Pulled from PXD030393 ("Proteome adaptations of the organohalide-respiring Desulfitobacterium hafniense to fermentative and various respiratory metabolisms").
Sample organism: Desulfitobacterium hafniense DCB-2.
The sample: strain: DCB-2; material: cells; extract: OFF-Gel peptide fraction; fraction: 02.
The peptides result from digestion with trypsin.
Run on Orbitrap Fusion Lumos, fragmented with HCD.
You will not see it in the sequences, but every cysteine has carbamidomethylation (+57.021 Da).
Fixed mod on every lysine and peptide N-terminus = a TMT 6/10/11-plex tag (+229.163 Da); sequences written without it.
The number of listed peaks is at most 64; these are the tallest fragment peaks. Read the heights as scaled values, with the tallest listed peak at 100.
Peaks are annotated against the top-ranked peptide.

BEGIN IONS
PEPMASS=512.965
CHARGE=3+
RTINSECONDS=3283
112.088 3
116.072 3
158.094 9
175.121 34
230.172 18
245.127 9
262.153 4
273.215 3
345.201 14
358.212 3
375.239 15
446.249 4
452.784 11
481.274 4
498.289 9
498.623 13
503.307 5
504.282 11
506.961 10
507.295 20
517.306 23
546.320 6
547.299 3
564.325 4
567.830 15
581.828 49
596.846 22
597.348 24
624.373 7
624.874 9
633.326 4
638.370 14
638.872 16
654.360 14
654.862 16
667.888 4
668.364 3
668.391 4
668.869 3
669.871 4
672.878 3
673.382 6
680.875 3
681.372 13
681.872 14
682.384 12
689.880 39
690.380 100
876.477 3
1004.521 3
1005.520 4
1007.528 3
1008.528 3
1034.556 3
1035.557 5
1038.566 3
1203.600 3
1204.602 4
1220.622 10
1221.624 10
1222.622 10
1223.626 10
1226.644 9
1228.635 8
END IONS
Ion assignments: 175.121: y1 +R | 262.153: y2 +S | 375.239: y3 +L | 504.282: y4 +E | 633.326: y5 +E | 546.320: y7++ +TK | 596.846: y8++ +T | 345.201: b1 +D | 446.249: b2 +T | 547.299: b3 +T | 452.784: b4++ +K | 517.306: b5++ +E | 581.828: b6++ +E | 638.370: b7++ +L | 158.094: y1-NH3 | 245.127: y2-NH3 | 358.212: y3-NH3 | 672.878: b8-H2O++ | 506.961: precursor-H2O+++ | 112.088: imm(R-NH3) | 230.172: intact tag | 597.348: y8++ isotope | 638.872: b7++ isotope | 673.382: b8-H2O++ isotope
Candidates, best first:
1. DTTKEELSR (prob. 0.99)
Backbone bonds with an ion: 8 of 8